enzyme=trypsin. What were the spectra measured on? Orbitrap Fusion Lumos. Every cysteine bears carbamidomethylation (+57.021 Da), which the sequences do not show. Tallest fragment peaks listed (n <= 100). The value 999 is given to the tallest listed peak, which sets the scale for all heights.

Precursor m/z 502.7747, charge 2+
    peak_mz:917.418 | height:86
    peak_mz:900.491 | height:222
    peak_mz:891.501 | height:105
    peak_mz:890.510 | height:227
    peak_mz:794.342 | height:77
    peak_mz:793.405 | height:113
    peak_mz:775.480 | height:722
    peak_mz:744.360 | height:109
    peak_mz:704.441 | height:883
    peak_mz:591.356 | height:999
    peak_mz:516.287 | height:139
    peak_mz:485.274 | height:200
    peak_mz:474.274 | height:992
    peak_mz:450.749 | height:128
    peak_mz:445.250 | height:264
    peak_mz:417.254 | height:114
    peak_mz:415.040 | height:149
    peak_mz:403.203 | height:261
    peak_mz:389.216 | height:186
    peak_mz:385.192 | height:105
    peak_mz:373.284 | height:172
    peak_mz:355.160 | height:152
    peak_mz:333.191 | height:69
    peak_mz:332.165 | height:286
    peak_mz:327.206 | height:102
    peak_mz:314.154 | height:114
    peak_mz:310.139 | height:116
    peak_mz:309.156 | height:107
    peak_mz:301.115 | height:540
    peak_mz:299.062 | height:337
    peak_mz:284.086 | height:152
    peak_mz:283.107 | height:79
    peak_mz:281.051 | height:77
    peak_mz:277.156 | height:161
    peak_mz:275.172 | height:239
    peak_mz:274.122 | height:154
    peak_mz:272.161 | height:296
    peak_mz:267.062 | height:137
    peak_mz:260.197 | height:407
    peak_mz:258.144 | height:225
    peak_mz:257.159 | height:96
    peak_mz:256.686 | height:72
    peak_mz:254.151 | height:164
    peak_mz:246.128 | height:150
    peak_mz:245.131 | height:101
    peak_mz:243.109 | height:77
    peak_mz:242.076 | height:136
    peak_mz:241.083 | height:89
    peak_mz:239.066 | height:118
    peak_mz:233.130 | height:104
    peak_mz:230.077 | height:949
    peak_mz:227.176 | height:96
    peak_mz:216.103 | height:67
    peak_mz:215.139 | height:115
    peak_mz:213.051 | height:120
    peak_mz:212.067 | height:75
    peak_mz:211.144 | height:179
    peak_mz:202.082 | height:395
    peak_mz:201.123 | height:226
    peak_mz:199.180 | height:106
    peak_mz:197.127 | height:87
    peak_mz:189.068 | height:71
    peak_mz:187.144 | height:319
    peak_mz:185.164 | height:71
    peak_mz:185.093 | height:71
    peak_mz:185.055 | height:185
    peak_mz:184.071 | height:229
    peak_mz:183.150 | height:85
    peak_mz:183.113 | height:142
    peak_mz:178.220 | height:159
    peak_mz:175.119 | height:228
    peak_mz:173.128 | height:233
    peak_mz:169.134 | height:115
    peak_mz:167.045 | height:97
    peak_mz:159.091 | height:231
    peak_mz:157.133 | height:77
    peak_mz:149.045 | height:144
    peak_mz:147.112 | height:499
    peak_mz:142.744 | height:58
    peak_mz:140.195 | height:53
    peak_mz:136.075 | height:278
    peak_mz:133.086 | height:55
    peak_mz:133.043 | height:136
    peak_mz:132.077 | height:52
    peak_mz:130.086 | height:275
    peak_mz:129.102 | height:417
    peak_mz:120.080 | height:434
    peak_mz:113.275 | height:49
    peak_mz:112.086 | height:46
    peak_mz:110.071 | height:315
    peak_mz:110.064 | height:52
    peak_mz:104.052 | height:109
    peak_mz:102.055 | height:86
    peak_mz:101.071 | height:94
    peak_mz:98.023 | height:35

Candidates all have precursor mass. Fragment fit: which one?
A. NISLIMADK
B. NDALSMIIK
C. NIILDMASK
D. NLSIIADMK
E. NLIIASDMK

Final answer: B, NDALSMIIK. The number of matched b and y ions is 3 for A, 9 for B, 3 for C, 3 for D and 3 for E.

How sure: 99%
Peaks accounted for: imm(M) (104.052), y1-18 (129.102), y1-17 (130.086), y1 (147.112), a2 (202.082), b2-18 (212.067), b2-17 (213.051), b2 (230.077), int(ALS-18) (254.151), y2 (260.197), int(ALS) (272.161), b3-18 (283.107), b3-17 (284.086), b3 (301.115), int(LSM-18) (314.154), int(LSM) (332.165), y3 (373.284), int(ALSM) (403.203), int(LSMI) (445.250), y5 (591.356), y6 (704.441), y7 (775.480), y8 (890.510)